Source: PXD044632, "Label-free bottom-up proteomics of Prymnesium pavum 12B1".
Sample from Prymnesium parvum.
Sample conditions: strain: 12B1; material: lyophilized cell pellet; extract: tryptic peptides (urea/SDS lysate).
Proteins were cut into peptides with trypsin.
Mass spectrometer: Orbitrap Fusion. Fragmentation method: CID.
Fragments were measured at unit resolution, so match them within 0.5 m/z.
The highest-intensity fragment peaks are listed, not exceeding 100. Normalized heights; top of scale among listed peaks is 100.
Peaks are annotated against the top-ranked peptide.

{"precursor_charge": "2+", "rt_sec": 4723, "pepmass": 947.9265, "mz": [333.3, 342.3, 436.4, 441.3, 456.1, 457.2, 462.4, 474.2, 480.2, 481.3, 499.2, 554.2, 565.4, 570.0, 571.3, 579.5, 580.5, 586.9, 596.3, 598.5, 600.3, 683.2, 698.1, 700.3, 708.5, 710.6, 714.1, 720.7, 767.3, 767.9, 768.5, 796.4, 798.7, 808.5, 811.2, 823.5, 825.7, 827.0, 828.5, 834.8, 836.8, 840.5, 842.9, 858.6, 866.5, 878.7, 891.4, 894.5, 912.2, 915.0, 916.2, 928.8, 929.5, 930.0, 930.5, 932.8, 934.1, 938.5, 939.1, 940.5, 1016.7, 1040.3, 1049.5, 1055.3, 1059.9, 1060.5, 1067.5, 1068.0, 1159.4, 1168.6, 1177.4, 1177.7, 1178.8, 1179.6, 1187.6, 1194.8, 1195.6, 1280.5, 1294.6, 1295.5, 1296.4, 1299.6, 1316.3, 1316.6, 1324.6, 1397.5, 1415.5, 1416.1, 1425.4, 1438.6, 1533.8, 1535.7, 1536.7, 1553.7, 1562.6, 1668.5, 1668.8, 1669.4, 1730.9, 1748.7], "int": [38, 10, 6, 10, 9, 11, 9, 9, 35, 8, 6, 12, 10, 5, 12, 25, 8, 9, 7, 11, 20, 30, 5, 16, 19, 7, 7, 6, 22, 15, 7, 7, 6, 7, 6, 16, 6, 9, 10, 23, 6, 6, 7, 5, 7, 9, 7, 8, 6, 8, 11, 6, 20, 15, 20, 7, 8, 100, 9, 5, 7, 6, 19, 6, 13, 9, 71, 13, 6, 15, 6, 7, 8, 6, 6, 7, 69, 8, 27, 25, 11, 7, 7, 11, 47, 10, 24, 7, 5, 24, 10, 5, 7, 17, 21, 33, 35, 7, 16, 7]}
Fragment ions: y(3) 333.3; y(4) 480.2; y(5) 579.5; y(6) 708.5; y(7) 823.5; y(8) 938.5; y(9) 1067.5; y(10) 1195.6; y(10)²⁺ 598.5; y(11) 1324.6; y(12) 1438.6; y(13) 1553.7; y(14) 1668.8; y(14)²⁺ 834.8; y(15)²⁺ 891.4; b(3) 342.3; b(4) 457.2; b(5) 571.3; b(6) 700.3; b(7) 828.5; b(10) 1187.6; b(11) 1316.6; b(12) 1415.5; b(13) 1562.6; b(15) 1748.7; y(4)-H2O 462.4; y(9)-H2O 1049.5; y(10)-H2O 1177.7; y(13)-H2O 1535.7; y(13)-NH3 1536.7; b(5)-NH3 554.2; b(6)-NH3 683.2; b(8)-NH3 940.5; b(11)-NH3 1299.6; b(12)-H2O 1397.5; b(15)-H2O 1730.9; precursor-H2O²⁺ 939.1; y(4) 13C 481.3; y(5) 13C 580.5
Match: IIDDNEQEDDEVFSVK, probability 99%
Elemental formula: C80H123N19O34
Monoisotopic mass: 1893.8480 Da
Precursor error: -5.0 ppm
Matched intensity: 58%
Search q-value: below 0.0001
From protein: PH domain-containing protein (AB1Y20_012055, A0AB34IN20)
Taxon: Prymnesium parvum